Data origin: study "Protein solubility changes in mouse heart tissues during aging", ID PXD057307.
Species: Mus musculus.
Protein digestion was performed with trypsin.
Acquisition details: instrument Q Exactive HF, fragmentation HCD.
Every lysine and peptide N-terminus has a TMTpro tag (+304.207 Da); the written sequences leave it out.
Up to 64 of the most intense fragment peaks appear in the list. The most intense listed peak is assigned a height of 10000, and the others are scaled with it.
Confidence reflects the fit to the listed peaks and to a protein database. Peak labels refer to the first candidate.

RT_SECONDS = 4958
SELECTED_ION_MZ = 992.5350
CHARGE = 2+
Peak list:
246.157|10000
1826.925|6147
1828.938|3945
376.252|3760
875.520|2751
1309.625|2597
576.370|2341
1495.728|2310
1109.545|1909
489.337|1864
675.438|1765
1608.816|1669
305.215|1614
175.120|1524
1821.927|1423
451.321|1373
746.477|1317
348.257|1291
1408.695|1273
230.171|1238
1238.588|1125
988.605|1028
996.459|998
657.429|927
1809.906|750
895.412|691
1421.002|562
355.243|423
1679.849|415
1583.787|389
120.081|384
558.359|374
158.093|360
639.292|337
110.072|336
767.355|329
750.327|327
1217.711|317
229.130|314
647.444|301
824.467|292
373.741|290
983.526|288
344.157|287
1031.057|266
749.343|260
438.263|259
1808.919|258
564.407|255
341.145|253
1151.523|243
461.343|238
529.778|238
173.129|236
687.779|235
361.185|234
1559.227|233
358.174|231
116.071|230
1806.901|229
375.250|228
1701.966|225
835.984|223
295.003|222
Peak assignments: 175.120 -> y(1) +R, 246.157 -> y(2) +A, 361.185 -> y(3) +D, 639.292 -> y(5) +MF, 767.355 -> y(6) +Q, 895.412 -> y(7) +Q, 996.459 -> y(8) +T, 1109.545 -> y(9) +L, 1238.588 -> y(10) +E, 1309.625 -> y(11) +A, 1408.695 -> y(12) +V, 1495.728 -> y(13) +S, 1608.816 -> y(14) +L, 376.252 -> b(1) +A, 489.337 -> b(2) +L, 576.370 -> b(3) +S, 675.438 -> b(4) +V, 746.477 -> b(5) +A, 875.520 -> b(6) +E, 988.605 -> b(7) +L, 1217.711 -> b(9) +TQ, 158.093 -> y(1)-17, 229.130 -> y(2)-17, 344.157 -> y(3)-17, 749.343 -> y(6)-18, 750.327 -> y(6)-17, 558.359 -> b(3)-18, 657.429 -> b(4)-18, 348.257 -> a(1), 461.343 -> a(2), 647.444 -> a(4), 983.526 -> precursor-18^2+, 358.174 -> int TQQ, 120.081 -> imm(F), 305.215 -> intact tag
Interpretation: ALSVAELTQQMFDAR 0.99
Calculated monoisotopic mass: 1983.0420 Da
Mass error: +6.8 ppm
Cleavages seen: 13 of 14
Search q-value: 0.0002
Protein: Tubulin beta-1 chain (Tubb1, A2AQ07)
Protein positions: 283-297
Observed mass: 1983.055 Da
Residues whose order the peaks leave open: M11-F12